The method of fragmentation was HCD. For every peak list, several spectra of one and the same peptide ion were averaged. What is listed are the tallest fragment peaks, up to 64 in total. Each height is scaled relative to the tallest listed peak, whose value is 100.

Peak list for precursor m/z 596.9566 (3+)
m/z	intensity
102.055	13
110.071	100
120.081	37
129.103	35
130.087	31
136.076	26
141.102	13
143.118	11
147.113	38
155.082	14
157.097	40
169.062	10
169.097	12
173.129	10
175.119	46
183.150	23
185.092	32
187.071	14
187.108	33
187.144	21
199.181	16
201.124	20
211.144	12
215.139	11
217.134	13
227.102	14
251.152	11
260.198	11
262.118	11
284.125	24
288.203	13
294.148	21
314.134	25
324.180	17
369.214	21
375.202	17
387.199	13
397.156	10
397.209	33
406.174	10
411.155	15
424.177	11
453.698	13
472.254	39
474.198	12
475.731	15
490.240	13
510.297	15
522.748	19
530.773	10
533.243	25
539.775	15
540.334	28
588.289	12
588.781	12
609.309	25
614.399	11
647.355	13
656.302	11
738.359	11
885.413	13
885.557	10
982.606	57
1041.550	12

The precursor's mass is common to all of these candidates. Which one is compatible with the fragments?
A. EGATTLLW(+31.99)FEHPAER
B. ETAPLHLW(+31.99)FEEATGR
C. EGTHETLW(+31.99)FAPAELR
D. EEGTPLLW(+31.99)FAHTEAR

EGATTLLW(+31.99)FEHPAER, choice A.

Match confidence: 0.99
Labelled peaks: 102.055 (a1) | 110.071 (Imm-H) | 120.081 (Imm-F) | 169.062 (b2-18) | 175.119 (y1) | 187.071 (b2) | 375.202 (y3) | 472.254 (y4) | 609.309 (y5) | 738.359 (y6) | 885.413 (y7)